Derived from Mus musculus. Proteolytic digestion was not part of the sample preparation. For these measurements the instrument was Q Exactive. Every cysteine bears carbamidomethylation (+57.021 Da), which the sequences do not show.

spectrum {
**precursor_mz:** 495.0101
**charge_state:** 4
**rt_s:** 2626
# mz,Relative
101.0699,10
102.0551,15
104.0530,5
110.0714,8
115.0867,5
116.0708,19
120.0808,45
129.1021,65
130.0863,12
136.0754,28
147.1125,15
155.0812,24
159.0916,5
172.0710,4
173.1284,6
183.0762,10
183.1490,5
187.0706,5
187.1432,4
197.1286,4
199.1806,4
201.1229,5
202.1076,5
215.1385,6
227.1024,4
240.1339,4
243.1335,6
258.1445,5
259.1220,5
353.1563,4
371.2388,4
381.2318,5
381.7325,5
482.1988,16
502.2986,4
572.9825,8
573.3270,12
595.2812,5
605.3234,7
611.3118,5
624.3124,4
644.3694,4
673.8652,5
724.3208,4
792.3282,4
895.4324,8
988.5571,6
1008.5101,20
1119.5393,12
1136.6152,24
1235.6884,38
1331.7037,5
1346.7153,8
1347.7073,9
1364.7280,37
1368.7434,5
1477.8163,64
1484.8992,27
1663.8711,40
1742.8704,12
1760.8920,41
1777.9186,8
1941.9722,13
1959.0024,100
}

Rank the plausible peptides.
QANGELEVKIRDWYQK
P(correct): 99%

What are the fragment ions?
101.0699	a1
102.0551	immonium E
129.1021	y1-H2O
130.0863	y1-NH3
136.0754	immonium Y
147.1125	y1
159.0916	immonium W
172.0710	int. NG
183.0762	b2-NH3
187.0706	int. GE
215.1385	int. EL-CO
243.1335	int. EL
258.1445	y2-NH3
353.1563	b4-H2O
482.1988	b5-H2O
595.2812	b6-H2O
624.3124	y4
673.8652	y10-H2O 2+
724.3208	b7-H2O
895.4324	y6
1008.5101	y7
1136.6152	y8
1235.6884	y9
1346.7153	y10-H2O
1347.7073	y10-NH3
1364.7280	y10
1477.8163	y11
1663.8711	y13
1760.8920	y14-NH3
1777.9186	y14